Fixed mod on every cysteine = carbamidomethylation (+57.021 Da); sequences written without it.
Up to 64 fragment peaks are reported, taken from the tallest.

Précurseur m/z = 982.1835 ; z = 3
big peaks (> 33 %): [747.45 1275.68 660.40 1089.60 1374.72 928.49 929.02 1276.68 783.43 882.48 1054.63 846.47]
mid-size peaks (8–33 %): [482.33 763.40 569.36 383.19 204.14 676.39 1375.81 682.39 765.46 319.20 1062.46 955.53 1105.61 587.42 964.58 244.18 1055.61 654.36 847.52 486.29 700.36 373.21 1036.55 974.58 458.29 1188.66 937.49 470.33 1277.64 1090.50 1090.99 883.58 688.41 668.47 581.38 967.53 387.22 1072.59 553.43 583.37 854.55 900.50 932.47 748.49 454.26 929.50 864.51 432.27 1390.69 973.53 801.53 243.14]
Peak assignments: 204.14 = y2 | 319.20 = y3 | 373.21 = b4 | 432.27 = y4 | 458.29 = a5 | 486.29 = b5 | 553.43 = y10 2+ | 569.36 = b6-H2O | 587.42 = b6 | 676.39 = y6 | 682.39 = b7-H2O | 700.36 = b7 | 763.40 = y7 | 783.43 = b8-H2O | 801.53 = b8 | 882.48 = b9-H2O | 883.58 = b9-H2O M+1 | 900.50 = b9 | 973.53 = y9-NH3 | 1054.63 = b11-H2O | 1055.61 = b11-H2O M+1 | 1072.59 = b11 | 1090.99 = b22 2+ | 1105.61 = y10 | 1390.69 = y13
Rank 1: VSADITLTVTAPNGNVVSVDQVSPM[Oxidation]LDGK as its M+1 isotope
Reliability: very likely
Mods: oxidation on M25 | Chemical formula: C125H211N33O46S | Monoisotopic mass: 2942.4907 Da | Share of listed intensity explained: 33% | Order taken from the database: V1-D4, T10-A11, P12-V16, V17-V19, D20-V22, P24-M25, G28-K29

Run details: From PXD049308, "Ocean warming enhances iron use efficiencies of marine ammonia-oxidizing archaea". The sample was prepared from Nitrosopumilus maritimus SCM1. Experimental condition: strain: SCM1; material: whole cells; medium: trace metal clean medium with 1 mM ammonia. Digested with trypsin. Run on Orbitrap Fusion. Fragment m/z values are accurate only to about 0.5.